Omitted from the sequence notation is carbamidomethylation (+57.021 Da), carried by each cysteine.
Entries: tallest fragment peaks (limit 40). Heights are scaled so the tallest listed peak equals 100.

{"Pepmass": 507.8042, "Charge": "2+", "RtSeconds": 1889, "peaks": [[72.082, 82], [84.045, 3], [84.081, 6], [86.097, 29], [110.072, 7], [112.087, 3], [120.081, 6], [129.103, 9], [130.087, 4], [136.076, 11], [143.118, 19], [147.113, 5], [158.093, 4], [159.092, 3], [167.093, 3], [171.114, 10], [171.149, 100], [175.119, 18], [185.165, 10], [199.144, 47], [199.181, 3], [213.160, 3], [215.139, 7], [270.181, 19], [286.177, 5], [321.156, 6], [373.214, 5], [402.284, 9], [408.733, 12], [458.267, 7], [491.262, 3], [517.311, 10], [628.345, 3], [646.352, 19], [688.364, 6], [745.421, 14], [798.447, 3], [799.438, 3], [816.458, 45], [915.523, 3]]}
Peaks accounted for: {"y1 +K": 147.113, "y3 +RV": 402.284, "y4 +D": 517.311, "y5 +E": 646.352, "y6 +V": 745.421, "y6^2": 373.214, "y7 +A": 816.458, "y7^2": 408.733, "y8 +V": 915.523, "y8^2": 458.267, "b2 +VV": 199.144, "b3 +A": 270.181, "y1-H2O": 129.103, "y1-NH3": 130.087, "y5-H2O": 628.345, "y7-H2O": 798.447, "y7-NH3": 799.438, "a2": 171.149, "internal-VA-CO": 143.118, "internal-VA": 171.114, "imm(V)": 72.082, "imm(E-H2O)": 84.045, "imm(K-NH3)": 84.081, "imm(R-NH3)": 112.087}
Peptide matches: {"VVAVEDRVK": "99%"}
Chemical formula: C44H79N13O14 | Calculated mass: 1013.5869 Da | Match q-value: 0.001 | Protein match: Small ribosomal subunit protein uS17 (rpsQ, A0ABY6ID45) | Residues: 33-41 | Protein's organism: Streptomyces peucetius | Measured neutral mass: 1013.594 Da | Peptide ends: one end was not made by the enzyme

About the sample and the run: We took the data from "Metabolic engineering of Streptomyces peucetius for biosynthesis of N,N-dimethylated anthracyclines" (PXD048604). The origin of the sample is Streptomyces peucetius subsp. caesius. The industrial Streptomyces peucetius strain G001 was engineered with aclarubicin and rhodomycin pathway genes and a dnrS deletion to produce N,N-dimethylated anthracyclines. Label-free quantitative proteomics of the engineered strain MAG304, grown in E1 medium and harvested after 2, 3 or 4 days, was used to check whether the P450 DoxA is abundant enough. For digestion, trypsin was used. Which instrument and fragmentation? Q Exactive HF and HCD.